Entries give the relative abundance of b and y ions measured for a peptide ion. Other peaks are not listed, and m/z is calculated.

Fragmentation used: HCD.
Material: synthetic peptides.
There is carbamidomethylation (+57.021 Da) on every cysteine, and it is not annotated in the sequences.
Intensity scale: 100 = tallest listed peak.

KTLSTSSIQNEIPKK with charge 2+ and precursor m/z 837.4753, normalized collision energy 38
147.113[13.0] [y1] 230.150[8.7] [b2] 275.208[26.1] [y2] 343.234[4.3] [b3] 372.261[100.0] [y3] 430.266[2.9] [b4] 485.345[10.1] [y4] 705.378[7.2] [b7]
728.430[4.3] [y6] 818.462[7.2] [b8] 856.489[4.3] [y7] 946.520[4.3] [b9] 969.573[2.9] [y8] 1056.605[2.9] [y9] 1060.563[4.3] [b10] 1143.637[5.8] [y10]
1189.606[5.8] [b11] 1331.717[4.3] [y12]

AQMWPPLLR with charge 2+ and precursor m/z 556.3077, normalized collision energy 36
175.119[11.0] [y1] 200.103[65.0] [b2] 288.203[2.0] [y2] 298.200[9.0] [y5 2+] 331.143[13.0] [b3] 498.340[13.0] [y4] 517.223[3.0] [b4] 595.393[100.0] [y5]
781.472[31.0] [y6] 912.512[40.0] [y7]

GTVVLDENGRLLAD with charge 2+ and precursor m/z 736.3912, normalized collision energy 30
134.045[11.1] [y1] 159.076[8.6] [b2] 205.082[23.5] [y2] 258.145[35.8] [b3] 357.213[48.1] [b4] 470.297[8.6] [b5] 521.270[14.8] [b10 2+] 558.288[3.7] [y10 2+]
577.812[4.9] [b11 2+] 644.373[16.1] [y6] 714.367[4.9] [b7] 758.416[28.4] [y7] 885.431[3.7] [b9] 887.458[35.8] [y8] 1002.485[98.8] [y9] 1041.532[16.1] [b10]
1115.569[100.0] [y10] 1154.616[21.0] [b11] 1214.638[35.8] [y11] 1267.700[12.3] [b12]

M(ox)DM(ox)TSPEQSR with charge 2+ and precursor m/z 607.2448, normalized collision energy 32
175.119[8.0] [y1] 262.151[8.0] [y2] 263.070[28.0] [b2] 390.210[9.0] [y3] 410.105[18.0] [b3] 519.252[5.0] [y4] 616.305[100.0] [y5] 703.337[49.0] [y6]
804.385[63.0] [y7] 951.420[15.0] [y8]